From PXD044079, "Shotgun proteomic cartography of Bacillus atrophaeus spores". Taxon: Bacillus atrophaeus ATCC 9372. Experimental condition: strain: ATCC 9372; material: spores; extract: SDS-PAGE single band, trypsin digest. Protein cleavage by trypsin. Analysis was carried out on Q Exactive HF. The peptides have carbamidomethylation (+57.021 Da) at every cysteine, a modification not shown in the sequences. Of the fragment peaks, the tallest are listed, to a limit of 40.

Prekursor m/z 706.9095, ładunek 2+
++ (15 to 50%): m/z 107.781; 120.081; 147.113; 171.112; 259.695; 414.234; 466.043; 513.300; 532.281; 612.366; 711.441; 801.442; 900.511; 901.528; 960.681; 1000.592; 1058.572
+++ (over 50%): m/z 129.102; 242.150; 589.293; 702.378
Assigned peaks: 147.113 [y1]; 532.281 [y6]; 589.293 [y7]; 702.378 [y8]; 801.442 [y9]; 900.511 [y10]; 414.234 [b4]; 513.300 [b5]; 612.366 [b6]; 711.441 [b7]; 129.102 [y1-H2O]; 171.112 [internal-IG]
Assignment: KGEVVVVIGPSGSGK - 0.99
Modifications: none
Elemental formula: C62H109N17O20
Calculated mass: 1411.8035 Da
Precursor mass error: +0.7 ppm
Cleavages seen: 7 of 14
From protein: Glutamine ABC transporter (ATP-binding protein) (BATR1942_11430, A0ABM5LZR0)
Position in protein: 26-40
Stretches of unproven order: K1-V4, P10-G14